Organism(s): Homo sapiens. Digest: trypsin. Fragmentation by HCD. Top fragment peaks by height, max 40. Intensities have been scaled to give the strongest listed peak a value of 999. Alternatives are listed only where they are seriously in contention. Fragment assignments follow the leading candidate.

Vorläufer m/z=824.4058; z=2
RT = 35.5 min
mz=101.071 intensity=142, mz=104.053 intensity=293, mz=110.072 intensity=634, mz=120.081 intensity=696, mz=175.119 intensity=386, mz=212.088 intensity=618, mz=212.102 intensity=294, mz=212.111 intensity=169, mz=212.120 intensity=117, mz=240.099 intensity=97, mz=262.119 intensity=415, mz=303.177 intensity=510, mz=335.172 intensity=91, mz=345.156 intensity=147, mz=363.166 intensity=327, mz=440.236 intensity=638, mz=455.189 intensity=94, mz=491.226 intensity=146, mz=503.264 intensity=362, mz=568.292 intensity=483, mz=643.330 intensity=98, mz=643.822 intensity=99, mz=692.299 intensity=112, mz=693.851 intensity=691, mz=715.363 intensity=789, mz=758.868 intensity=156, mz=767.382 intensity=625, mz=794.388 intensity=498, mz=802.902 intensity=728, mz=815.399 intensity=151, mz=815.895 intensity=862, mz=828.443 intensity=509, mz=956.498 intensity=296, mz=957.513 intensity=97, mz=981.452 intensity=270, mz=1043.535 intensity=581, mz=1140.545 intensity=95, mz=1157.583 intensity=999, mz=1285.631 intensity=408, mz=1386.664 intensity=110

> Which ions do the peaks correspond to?
y1 +R 175.119
y2 +Q 303.177
y3 +H 440.236
y4 +Q 568.292
y5 +F 715.363
y6 +L 828.443
y7 +Q 956.498
y8 +S 1043.535
y9 +N 1157.583
y10 +Q 1285.631
y10^2 643.330
y11^2 +T 693.851
y12^2 +F 767.382
b2 +[Carbamyl]-AF 262.119
b3 +T 363.166
b4 +Q 491.226
b6 +NS 692.299
y9-NH3 1140.545
y12-NH3^2 758.868
b3-H2O 345.156
a3 335.172
precursor-H2O^2 815.399
precursor-NH3^2 815.895
imm Q 101.071
imm H 110.072
imm F 120.081

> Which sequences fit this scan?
{"[Carbamyl]-AFTQNSQLFQHQR": 0.99}

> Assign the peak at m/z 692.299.
At m/z 692.299 the ion is b6, which denotes the first 6 residues (AFTQNS), charge 1+.

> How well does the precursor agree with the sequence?
That is an error of +3.5 ppm, since the calculated m/z is 824.4030.

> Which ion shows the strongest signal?
The m/z 1157.583 peak is y9, meaning the last 9 residues (NSQLFQHQR), charge 1+.